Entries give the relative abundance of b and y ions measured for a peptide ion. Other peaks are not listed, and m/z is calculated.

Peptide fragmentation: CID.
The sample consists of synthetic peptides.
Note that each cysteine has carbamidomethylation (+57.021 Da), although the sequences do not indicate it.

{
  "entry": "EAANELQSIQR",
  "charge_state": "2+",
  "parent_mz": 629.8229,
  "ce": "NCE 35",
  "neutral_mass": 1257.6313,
  "ions": [[201.0870, 1, "b2"], [272.1241, 3, "b3"], [303.1775, 34, "y2"], [316.1797, 1, "y5^2"], [372.7218, 1, "y6^2"], [386.1670, 4, "b4"], [416.2616, 15, "y3"], [494.2645, 5, "y8^2"], [503.2936, 100, "y4"], [515.2096, 11, "b5"], [529.7831, 10, "y9^2"], [565.3016, 8, "y10^2"], [744.4363, 54, "y6"], [756.3522, 15, "b7"], [843.3843, 3, "b8"], [873.4789, 15, "y7"], [956.4683, 8, "b9"], [987.5218, 15, "y8"], [1058.5588, 5, "y9"], [1084.5270, 9, "b10"]]
}

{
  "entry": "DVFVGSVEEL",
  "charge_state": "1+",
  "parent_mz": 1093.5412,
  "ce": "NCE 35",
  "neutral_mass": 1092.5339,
  "ions": [[362.1711, 3, "b3"], [390.1871, 2, "y3"], [461.2395, 5, "b4"], [518.2609, 5, "b5"], [576.2875, 5, "y5"], [605.2930, 8, "b6"], [633.3090, 19, "y6"], [704.3614, 31, "b7"], [732.3774, 28, "y7"], [833.4039, 43, "b8"], [879.4458, 38, "y8"], [962.4465, 100, "b9"], [978.5142, 3, "y9"]]
}

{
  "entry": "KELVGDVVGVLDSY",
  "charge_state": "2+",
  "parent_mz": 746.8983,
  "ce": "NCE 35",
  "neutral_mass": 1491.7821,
  "ions": [[258.1448, 2, "b2"], [269.1132, 9, "y2"], [371.2289, 4, "b3"], [384.1401, 5, "y3"], [470.2973, 11, "b4"], [497.2242, 24, "y4"], [498.7899, 4, "b10^2"], [527.3188, 2, "b5"], [555.3319, 2, "b11^2"], [596.2926, 3, "y5"], [612.8453, 5, "b12^2"], [642.3457, 9, "b6"], [653.3141, 25, "y6"], [656.3614, 24, "b13^2"], [752.3825, 7, "y7"], [840.4825, 51, "b8"], [851.4509, 5, "y8"], [897.5040, 7, "b9"], [996.5724, 100, "b10"], [1023.4993, 12, "y10"], [1109.6565, 31, "b11"], [1122.5677, 5, "y11"], [1224.6835, 16, "b12"], [1235.6519, 2, "y12"], [1311.7155, 2, "b13"]]
}